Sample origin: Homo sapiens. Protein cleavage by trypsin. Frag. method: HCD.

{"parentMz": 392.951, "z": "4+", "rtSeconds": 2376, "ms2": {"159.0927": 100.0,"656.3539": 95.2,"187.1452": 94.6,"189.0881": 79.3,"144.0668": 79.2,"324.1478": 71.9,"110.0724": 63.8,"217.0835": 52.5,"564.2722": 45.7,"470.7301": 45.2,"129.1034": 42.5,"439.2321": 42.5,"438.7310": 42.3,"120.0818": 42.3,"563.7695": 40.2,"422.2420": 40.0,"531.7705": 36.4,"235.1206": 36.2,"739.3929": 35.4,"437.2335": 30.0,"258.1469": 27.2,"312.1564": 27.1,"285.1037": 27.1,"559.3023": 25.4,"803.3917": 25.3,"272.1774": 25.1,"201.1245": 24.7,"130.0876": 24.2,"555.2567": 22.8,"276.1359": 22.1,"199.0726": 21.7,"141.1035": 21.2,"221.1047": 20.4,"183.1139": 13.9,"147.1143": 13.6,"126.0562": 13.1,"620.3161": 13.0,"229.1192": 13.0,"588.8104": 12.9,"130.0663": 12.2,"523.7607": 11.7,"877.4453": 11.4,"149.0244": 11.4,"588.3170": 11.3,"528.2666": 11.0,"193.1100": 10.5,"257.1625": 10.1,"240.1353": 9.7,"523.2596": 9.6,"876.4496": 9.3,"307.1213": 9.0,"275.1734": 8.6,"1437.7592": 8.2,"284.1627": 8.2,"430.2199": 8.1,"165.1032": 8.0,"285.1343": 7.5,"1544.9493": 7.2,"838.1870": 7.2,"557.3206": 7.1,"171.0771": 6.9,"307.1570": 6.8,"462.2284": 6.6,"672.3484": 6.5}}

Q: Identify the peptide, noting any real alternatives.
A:
* LDTLWHM[+15.9949]PHFQK (confidence 99%)

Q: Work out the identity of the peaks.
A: 110.07 = imm(H), 120.08 = imm(F), 129.10 = y1-H2O+, 130.09 = y1-NH3+, 147.11 = y1+, 159.09 = imm(W), 201.12 = a2+, 229.12 = b2+, 257.16 = y2-H2O+, 258.15 = y2-NH3+, 275.17 = y2+, 312.16 = b3-H2O+, 422.24 = y3+, 437.23 = int(LWH), 438.73 = y7-CH4SO++, 439.23 = y7-CH4SO++ isotope, 470.73 = y7++, 531.77 = y8-CH4SO++, 555.26 = y8-NH3++, 559.30 = y4+, 563.77 = y8++, 564.27 = y8++ isotope, 588.32 = y9-CH4SO++, 620.32 = y9++, 656.35 = y5+, 739.39 = y6-CH4SO+, 803.39 = y6+, 876.45 = y7-CH4SO+

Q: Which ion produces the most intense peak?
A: What appears at m/z 159.0927 is imm(W), namely the immonium ion of tryptophan.

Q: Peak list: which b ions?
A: b2.

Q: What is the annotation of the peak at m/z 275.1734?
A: The peak at m/z 275.1734 is the ion y2+, which here means the last 2 residues (QK), charge 1+.

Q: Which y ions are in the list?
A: y1, y2, y3, y4, y5, y6, y7, y8 and y9.